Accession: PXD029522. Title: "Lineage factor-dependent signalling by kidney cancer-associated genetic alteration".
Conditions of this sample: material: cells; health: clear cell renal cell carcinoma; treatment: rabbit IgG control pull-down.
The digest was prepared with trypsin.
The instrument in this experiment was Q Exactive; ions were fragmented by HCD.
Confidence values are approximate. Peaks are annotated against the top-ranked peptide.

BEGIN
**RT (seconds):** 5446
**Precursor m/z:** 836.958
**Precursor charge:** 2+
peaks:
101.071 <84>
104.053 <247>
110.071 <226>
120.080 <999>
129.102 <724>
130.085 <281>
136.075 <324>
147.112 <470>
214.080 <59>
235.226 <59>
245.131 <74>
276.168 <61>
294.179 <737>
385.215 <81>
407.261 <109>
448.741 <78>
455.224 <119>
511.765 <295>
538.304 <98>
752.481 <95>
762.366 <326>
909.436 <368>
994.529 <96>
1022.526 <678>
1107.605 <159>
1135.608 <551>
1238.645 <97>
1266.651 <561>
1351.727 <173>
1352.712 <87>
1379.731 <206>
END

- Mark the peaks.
  147.112 (y1) | 294.179 (y2) | 407.261 (y3) | 538.304 (y4) | 385.215 (b3) | 762.366 (b6) | 909.436 (b7) | 455.224 (b7++) | 1022.526 (b8) | 511.765 (b8++) | 1135.608 (b9) | 1266.651 (b10) | 1379.731 (b11) | 129.102 (y1-H2O) | 130.085 (y1-NH3) | 276.168 (y2-H2O) | 994.529 (a8) | 1107.605 (a9) | 1238.645 (a10) | 1351.727 (a11) | 245.131 (LM internal) | 104.053 (imm(M)) | 120.080 (imm(F))

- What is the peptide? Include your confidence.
  RLDFTEFLLMIFK (very high)